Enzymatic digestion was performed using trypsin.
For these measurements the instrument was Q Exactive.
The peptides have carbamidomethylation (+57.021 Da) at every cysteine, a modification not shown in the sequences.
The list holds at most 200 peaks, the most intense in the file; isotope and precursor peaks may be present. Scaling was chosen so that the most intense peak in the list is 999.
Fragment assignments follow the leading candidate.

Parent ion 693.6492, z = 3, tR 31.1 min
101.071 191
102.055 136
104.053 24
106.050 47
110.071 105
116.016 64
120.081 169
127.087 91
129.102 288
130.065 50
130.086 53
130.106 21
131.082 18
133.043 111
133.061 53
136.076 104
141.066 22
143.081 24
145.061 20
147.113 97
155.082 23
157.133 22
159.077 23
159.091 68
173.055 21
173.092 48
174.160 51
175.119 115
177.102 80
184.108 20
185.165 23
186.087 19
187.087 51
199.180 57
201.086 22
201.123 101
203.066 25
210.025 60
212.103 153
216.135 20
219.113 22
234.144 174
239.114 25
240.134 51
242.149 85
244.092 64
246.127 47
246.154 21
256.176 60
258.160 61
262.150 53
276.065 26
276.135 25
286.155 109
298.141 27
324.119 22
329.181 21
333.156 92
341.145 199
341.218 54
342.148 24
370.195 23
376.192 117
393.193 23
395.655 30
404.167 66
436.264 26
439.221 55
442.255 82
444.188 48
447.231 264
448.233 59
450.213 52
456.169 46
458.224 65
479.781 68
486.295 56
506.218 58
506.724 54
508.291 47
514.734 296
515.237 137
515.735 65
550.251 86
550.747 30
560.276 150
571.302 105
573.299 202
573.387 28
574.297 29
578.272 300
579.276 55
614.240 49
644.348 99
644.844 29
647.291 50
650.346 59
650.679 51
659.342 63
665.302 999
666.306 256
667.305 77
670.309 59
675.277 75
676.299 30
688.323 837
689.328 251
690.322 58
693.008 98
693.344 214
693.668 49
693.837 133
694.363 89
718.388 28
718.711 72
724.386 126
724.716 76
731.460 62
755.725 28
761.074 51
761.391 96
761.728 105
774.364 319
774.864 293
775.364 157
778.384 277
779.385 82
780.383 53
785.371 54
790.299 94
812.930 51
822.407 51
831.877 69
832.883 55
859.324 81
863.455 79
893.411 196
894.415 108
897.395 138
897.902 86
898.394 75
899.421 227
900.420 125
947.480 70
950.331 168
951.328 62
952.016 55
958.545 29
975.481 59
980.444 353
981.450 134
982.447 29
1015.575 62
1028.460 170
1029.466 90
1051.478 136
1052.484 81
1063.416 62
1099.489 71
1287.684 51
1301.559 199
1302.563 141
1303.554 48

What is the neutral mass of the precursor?
Applying (m/z − 1.00728) × 3 yields 2077.926 Da.

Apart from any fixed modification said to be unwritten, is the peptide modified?
No modifications to list.

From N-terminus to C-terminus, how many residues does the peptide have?
The peptide is 18 residues long.

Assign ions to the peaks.
- 175.119: y1 +R
- 262.150: y2 +S
- 376.192: y3 +N
- 447.231: y4 +A
- 578.272: y5 +M
- 665.302: y6 +S
- 333.156: y6^2+
- 778.384: y7 +I
- 893.411: y8 +D
- 980.444: y9 +S
- 1051.478: y10 +A
- 256.176: b2 +RV
- 442.255: b3 +W
- 573.299: b4 +M
- 688.323: b5 +D
- 785.371: b6 +P
- 393.193: b6^2+
- 899.421: b7 +N
- 450.213: b7^2+
- 1028.460: b8 +E
- 514.734: b8^2+
- 1099.489: b9 +A
- 550.251: b9^2+
- 1301.559: b11 +SD
- 647.291: y6-H2O
- 120.081: b2-NH3^2+
- 670.309: b5-H2O
- 506.218: b8-NH3^2+
- 131.082: int AS-CO
- 141.066: int AS-H2O
- 159.077: int AS
- 173.092: int EA-CO
- 184.108: int PN-CO
- 186.087: int AN
- 201.086: int EA
- 201.123: int IS
- 203.066: int SD
- 212.103: int PN
- 244.092: int NE
- 258.160: int VW-CO
- 286.155: int VW
- 341.145: int PNE
- 456.169: int DPNE
- 614.240: int PNEASD
- 102.055: imm. E
- 104.053: imm. M
- 159.091: imm. W
- 342.148: int PNE isotope
- 448.233: y4 isotope
- 506.724: b8-NH3^2+ isotope
- 515.237: b8^2+ isotope
- 515.735: b8^2+ 2nd isotope
- 574.297: b4 isotope
- 579.276: y5 isotope
- 666.306: y6 isotope
- 667.305: y6 2nd isotope
- 689.328: b5 isotope
- 779.385: y7 isotope
- 780.383: y7 2nd isotope
- 894.415: y8 isotope
- 900.420: b7 isotope
- 981.450: y9 isotope
- 982.447: y9 2nd isotope
- 1029.466: b8 isotope
- 1052.484: y10 isotope
- 1302.563: b11 isotope

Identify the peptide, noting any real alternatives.
RVWMDPNEASDISMANSR
Confidence: secure

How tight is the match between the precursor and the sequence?
The calculated m/z comes out at 693.6509, for an error of -2.5 ppm.

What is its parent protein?
60s ribosomal protein L19, putative (BN1205_083290, B9PTQ0), residues 20 to 37.

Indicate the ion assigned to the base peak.
mz=665.302; ion=y6; description=the last 6 residues (SMANSR), charge 1+